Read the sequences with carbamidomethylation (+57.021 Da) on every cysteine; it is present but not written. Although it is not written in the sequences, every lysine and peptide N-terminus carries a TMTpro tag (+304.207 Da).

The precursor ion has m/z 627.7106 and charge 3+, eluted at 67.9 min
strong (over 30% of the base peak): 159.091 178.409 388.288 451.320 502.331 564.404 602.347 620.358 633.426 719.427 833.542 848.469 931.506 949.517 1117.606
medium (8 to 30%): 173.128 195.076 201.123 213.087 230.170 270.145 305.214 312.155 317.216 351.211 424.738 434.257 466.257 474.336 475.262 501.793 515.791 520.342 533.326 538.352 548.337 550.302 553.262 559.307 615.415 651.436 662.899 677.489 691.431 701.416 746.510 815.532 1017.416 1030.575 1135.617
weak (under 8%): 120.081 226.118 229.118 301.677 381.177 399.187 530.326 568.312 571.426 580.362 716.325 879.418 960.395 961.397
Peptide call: no confident match
Measured neutral mass: 1880.110 Da

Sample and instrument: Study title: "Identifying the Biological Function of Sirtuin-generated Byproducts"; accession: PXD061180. Species of origin: Homo sapiens. Sample conditions: strain: HCT116; material: cell lysate; extract: soluble fraction after 48-58 °C heat gradient; multiplexed treatments: water control, O-acetyl-ADP-ribose, ADP-ribose, nicotinamide, NAD, AMP (1 mM each). Digestion protease: trypsin. The fragmentation method was HCD, and the measurements were made on Orbitrap Fusion Lumos.